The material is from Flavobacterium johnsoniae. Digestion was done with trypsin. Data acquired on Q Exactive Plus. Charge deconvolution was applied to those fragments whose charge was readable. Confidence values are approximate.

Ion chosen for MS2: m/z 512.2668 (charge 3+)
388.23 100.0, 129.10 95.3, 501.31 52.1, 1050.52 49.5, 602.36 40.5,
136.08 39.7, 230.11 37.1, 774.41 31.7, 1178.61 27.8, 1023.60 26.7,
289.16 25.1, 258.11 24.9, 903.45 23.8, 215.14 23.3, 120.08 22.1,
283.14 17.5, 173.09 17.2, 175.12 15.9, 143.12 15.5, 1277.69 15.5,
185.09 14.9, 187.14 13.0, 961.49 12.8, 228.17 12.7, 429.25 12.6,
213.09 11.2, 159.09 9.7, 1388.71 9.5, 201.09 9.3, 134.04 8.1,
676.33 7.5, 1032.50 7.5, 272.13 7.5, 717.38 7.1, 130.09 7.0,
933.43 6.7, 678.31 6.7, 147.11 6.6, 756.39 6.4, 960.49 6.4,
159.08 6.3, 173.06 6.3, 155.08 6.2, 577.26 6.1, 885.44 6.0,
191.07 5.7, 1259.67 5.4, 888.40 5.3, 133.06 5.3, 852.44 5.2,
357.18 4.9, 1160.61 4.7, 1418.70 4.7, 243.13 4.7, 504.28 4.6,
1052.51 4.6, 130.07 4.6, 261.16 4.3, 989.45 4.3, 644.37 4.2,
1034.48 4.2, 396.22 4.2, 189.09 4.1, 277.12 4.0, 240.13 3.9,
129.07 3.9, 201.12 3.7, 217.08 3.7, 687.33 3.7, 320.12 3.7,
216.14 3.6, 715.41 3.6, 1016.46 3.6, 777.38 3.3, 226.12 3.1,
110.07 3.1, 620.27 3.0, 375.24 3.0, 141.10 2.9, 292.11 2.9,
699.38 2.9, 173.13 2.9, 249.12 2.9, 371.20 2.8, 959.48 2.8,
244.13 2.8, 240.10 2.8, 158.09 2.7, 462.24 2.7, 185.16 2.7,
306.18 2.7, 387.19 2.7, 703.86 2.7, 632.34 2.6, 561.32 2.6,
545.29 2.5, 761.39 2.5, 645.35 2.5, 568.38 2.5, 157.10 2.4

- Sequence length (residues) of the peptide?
  It has 13 residues.

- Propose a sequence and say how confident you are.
  [Carbamidomethyl]-AEVKFEGDTLVNR
Assignment confidence: probable, 85%
Close rivals: AE[Carbamidomethyl]VKFEGDTLVNR, unlikely, 5%
The fragments leave the site open.

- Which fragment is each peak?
    120.08 imm(F)
  129.07 b1
  158.09 y1-NH3
  173.06 internal-GD
  175.12 y1
  187.14 internal-TL-CO
  189.09 internal-DT-CO
  215.14 internal-TL
  217.08 internal-DT
  228.17 internal-VK
  230.11 a2
  240.10 b2-H2O
  249.12 internal-FE-CO
  258.11 b2
  272.13 y2-NH3
  277.12 internal-FE
  289.16 y2
  357.18 b3
  371.20 y3-NH3
  375.24 internal-VKF
  387.19 internal-GDTL
  388.23 y3
  462.24 internal-KFEG
  501.31 y4
  504.28 internal-EVKF
  602.36 y5
  632.34 b5
  699.38 y6-H2O
  703.86 y12^2
  756.39 y7-H2O
  761.39 b6
  774.41 y7
  885.44 y8-H2O
  903.45 y8
  933.43 b8
  1016.46 b9-H2O
  1034.48 b9
  1050.52 y9
  1160.61 y10-H2O
  1178.61 y10
  1259.67 y11-H2O
  1277.69 y11
  1388.71 y12-H2O